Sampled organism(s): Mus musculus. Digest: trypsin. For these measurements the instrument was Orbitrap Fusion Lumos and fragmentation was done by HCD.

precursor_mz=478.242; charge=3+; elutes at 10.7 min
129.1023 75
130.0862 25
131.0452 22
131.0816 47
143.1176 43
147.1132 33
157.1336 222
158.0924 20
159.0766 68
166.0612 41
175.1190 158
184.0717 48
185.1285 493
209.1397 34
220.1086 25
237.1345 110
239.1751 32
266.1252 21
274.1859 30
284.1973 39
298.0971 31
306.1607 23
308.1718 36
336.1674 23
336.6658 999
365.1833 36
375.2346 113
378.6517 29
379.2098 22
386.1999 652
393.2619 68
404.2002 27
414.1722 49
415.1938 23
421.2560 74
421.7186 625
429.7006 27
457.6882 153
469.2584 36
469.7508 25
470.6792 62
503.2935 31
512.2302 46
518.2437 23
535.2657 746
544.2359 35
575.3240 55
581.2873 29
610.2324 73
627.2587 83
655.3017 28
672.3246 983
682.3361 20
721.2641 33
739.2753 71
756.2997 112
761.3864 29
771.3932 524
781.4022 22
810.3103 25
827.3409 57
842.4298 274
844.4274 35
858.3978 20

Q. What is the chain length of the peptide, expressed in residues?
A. 12 amino acid residues.

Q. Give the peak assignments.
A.
y1-H2O	129.10
y1-NH3	130.09
y1	147.11
b5 2+	336.67
y3	365.18
b3	415.19
b7 2+	429.70
b4	544.24
y5	575.32
b5-NH3	655.30
b5	672.32
y7	761.39
b7	858.40

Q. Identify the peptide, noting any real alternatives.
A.
1. REEEKGEPISMK (confidence 98%)
Probably co-isolated: IAVHC[Carbamidomethyl]TVR/2 at m/z 478.26, with y1 175.12, b2 185.13, y2 274.19, b3 284.20, y3 375.23, b4 421.26, y4 535.27, b5 581.29, b6 682.34, y6 771.39, b7 781.40, y7 842.43